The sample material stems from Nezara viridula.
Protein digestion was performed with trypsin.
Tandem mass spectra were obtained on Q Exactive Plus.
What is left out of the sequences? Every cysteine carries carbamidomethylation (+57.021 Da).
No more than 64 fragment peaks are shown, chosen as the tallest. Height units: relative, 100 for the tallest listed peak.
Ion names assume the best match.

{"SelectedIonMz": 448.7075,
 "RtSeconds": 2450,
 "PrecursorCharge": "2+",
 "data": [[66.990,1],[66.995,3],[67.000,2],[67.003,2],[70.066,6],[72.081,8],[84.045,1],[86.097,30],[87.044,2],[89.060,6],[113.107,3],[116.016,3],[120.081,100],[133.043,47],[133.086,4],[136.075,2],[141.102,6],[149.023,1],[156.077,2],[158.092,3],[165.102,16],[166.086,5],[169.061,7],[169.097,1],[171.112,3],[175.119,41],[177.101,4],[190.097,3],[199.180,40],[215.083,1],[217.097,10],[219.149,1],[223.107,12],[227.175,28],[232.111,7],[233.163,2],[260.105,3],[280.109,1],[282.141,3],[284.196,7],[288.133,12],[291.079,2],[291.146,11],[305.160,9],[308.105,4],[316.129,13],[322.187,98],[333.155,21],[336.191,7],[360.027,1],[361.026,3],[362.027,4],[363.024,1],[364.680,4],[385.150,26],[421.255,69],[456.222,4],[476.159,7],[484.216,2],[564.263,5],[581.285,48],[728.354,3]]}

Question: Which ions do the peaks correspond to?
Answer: [(175.119, "y1"), (322.187, "y2"), (421.255, "y3"), (581.285, "y4"), (291.146, "y4^2"), (728.354, "y5"), (364.680, "y5^2"), (169.061, "b2"), (316.129, "b3"), (476.159, "b4"), (158.092, "y1-17"), (305.160, "y2-17"), (564.263, "y4-17"), (84.045, "a1"), (288.133, "a3"), (232.111, "int. CV-28"), (260.105, "int. CV"), (280.109, "int. FC-28"), (308.105, "int. FC"), (72.081, "immonium V"), (120.081, "immonium F"), (133.043, "immonium C(cam)")]

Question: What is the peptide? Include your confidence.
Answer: (-17.03)-QGFCVFR
Chance of being right: 99%